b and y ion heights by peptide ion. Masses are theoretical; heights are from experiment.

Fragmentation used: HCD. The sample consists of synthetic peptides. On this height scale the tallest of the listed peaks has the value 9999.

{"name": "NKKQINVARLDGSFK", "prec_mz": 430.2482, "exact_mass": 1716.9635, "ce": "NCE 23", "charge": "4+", "mzs": [147.113,186.124,243.145,306.695,331.522,363.716,371.240,407.231,411.727,413.251,427.586,438.235,447.246,475.604,492.616,496.780,499.299,524.627,535.314,553.801,610.343,674.373,712.902], "intensities": [2500,357,714,714,357,714,357,714,714,357,2500,1786,8568,1786,6069,8212,714,1071,6786,9999,1786,1071,4284], "annotation": ["y1","b3++","b2","b5++","y9+++","b6++","b3","y11+++","y7++","b7++","b11+++","y4","y8++","b13+++","y13+++","y9++","b4","b14+++","y14+++","y10++","y11++","y12++","b13++"]}

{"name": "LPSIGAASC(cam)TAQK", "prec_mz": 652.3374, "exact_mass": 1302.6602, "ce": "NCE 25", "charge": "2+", "mzs": [147.113,211.144,275.171,298.176,346.208,411.260,447.256,468.282,539.319,547.269,595.795,607.287,610.356,694.319,765.356,836.393,893.415,958.466,1006.499,1029.503,1093.531,1157.562,1190.583], "intensities": [400,1300,400,1999,300,1100,200,400,500,400,9999,400,500,1400,1999,1600,6899,200,1300,300,3401,400,400], "annotation": ["y1","b2","y2","b3","y3","b4","y4","b5","b6","y11++","y12++","y5","b7","y6","y7","y8","y9","b10","y10","b11","y11","b12","y12"]}

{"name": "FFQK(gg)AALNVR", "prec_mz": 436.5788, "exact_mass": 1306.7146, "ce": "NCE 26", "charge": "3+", "mzs": [175.119,251.161,274.187,286.679,295.144,322.198,333.174,368.692,388.230,404.211,423.203,443.267,501.314,507.296,572.352,580.830,643.389,665.341,736.378,807.415,885.526], "intensities": [800,700,1200,300,2300,200,600,600,7699,500,1100,1700,9999,1500,8900,1800,3899,400,900,1100,500], "annotation": ["y1","y4++","y2","y5++","b2","y6++","b4++","b5++","y3","b6++","b3","y7++","y4","y8++","y5","y9++","y6","b4","b5","b6","y7"]}

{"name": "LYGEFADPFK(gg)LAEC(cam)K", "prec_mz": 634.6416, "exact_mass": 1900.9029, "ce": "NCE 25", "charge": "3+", "mzs": [147.113,277.155,307.143,334.176,431.726,436.186,463.219,505.260,507.223,553.787,610.287,611.300,620.307,641.809,646.819,681.324,720.353,784.874,796.351,813.385,862.445,894.917,1009.514,1040.472,1106.566,1221.593,1292.630], "intensities": [200,2600,1000,300,300,600,400,100,1400,5097,200,1000,1700,100,900,100,2300,600,900,9999,600,3200,200,200,2199,800,300], "annotation": ["y1","b2","y2","b3","y6++","y3","b4","y7++","y4","y8++","b5","y9++","y5","b10++","y10++","b6","y11++","y12++","b7","y13++","y6","y14++","y7","b9","y8","y9","y10"]}

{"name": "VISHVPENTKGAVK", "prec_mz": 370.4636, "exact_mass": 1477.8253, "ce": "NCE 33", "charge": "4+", "mzs": [147.113,213.160,219.129,246.181,251.671,302.195,315.178,317.218,359.216,374.240,388.212,393.888,422.898,423.738,437.251,460.593,472.264,502.335,521.798,536.319,603.382,633.844,717.425,846.468,943.521,1042.589], "intensities": [4699,500,400,1400,100,300,300,400,500,4799,300,1600,1400,400,3100,200,9999,1999,1400,300,1600,100,3000,2400,3501,400], "annotation": ["y1","b2","b4++","y2","y5++","y6++","y9+++","y3","y7++","y4","b11+++","y11+++","y12+++","y8++","b4","y13+++","y9++","y5","y10++","b5","y6","y12++","y7","y8","y9","y10"]}

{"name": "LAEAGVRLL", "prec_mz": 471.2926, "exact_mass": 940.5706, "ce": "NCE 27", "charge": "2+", "mzs": [132.102,185.128,245.186,279.192,314.171,314.711,349.203,379.232,385.208,401.287,414.751,500.355,557.377,628.414,697.399,757.457,810.483,828.494], "intensities": [300,5400,200,300,1700,100,200,100,400,1400,100,700,5297,6498,300,9999,200,4499], "annotation": ["y1","b2","y2","y5++","b3","y6++","b7++","y7++","b4","y3","y8++","y4","y5","y6","b7","y7","b8","y8"]}

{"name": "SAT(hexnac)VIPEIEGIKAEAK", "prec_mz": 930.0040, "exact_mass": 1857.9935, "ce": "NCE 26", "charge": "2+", "mzs": [218.150,418.230,463.203,546.325,562.272,592.830,649.372,698.906,716.430,845.473,958.557,1184.652,1297.736,1396.805], "intensities": [500,200,100,300,100,1600,900,500,300,300,200,9999,1600,300], "annotation": ["y2","y4","b3","y5","b4","y11++","y12++","y13++","y7","y8","y9","y11","y12","y13"]}

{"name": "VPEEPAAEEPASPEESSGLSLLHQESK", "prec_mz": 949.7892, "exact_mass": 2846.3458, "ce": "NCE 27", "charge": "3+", "mzs": [147.113,197.128,234.145,326.171,363.187,455.214,471.256,491.246,527.798,552.266,556.309,599.825,623.304,628.305,643.341,694.341,707.862,741.389,772.384,820.910,823.383,864.426,899.945,941.505,948.471,952.426,1012.992,1054.589,1077.513,1111.611,1113.032,1120.516,1148.551,1179.061,1197.077,1207.548,1243.090,1261.598,1285.675,1307.611,1326.120,1374.646,1414.717,1433.643,1543.760,1562.686,1640.813,1727.845,1895.935], "intensities": [658,2236,2632,2236,1184,9604,921,2632,526,395,1053,921,1316,5263,1316,1842,1184,2763,263,9604,2368,2763,263,4736,7367,7104,1448,1053,1316,2236,1184,1842,658,789,9999,3816,263,789,2106,789,1053,132,789,263,395,263,1842,263,526], "annotation": ["y1","b2","y2","b3","y3","b4","y8++","y4","y9++","b5","y10++","y11++","b6","y5","y12++","b7","y13++","y6","y14++","y15++","b8","y16++","y17++","y8","y18++","b9","y19++","y9","y20++","y10","y21++","b11","y22++","b23++","y23++","b12","b24++","y24++","y12","b25++","y25++","y26++","y13","b14","y14","b15","y15","y16","y18"]}

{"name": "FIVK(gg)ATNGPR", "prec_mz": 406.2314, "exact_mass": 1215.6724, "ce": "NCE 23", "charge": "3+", "mzs": [175.119,261.160,272.172,272.646,329.193,337.205,360.228,387.729,429.233,443.236,444.751,478.767,535.309,544.284,602.366,615.321,673.403,774.451,857.459], "intensities": [200,2199,400,300,1400,100,300,200,1999,2199,100,9999,900,1400,100,2800,100,100,400], "annotation": ["y1","b2","y2","y5++","y3","b5++","b3","b6++","y7++","y4","b7++","y8++","y9++","y5","b4","y6","b5","b6","y7"]}

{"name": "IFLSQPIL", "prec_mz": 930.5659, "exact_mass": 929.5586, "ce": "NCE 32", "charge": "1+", "mzs": [245.186,261.160,342.239,374.244,461.276,470.297,589.334,686.387], "intensities": [1200,9999,5898,2600,1100,500,900,400], "annotation": ["y2","b2","y3","b3","b4","y4","b5","b6"]}

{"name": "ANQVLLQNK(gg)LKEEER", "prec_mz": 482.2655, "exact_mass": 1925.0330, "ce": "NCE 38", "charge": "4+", "mzs": [175.119,186.087,304.162,314.146,345.674,402.217,413.214,433.204,523.285,526.298,562.247,580.307,644.336,690.342,700.878,757.420,803.426,806.954,1045.564,1159.607,1287.665], "intensities": [4399,3401,7402,6000,700,900,3798,4199,3501,1600,8398,5400,2600,9999,4399,2099,8197,300,1899,2199,500], "annotation": ["y1","b2","y2","b3","y5++","y6++","b4","y3","y7++","b5","y4","y8++","y9++","y5","y10++","y11++","y6","y12++","y7","y8","y9"]}

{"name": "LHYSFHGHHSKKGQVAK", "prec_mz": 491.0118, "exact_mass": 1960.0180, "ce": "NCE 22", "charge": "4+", "mzs": [147.113,251.150,315.700,392.891,393.190,414.214,421.701,423.264,438.578,444.551,487.250,490.230,502.298,516.611,558.760,560.323,570.966,581.966,588.833,605.645,616.652,630.393,657.363,666.323], "intensities": [400,2500,300,200,300,200,200,300,200,500,1300,300,300,800,200,300,9999,200,1000,1400,1500,200,100,300], "annotation": ["y1","b2","y6++","y11+++","b6++","b3","b7++","y8++","y12+++","b11+++","b12+++","b8++","y5","y14+++","b9++","y10++","y15+++","b15+++","y11++","b16+++","y16+++","y6","y12++","b11++"]}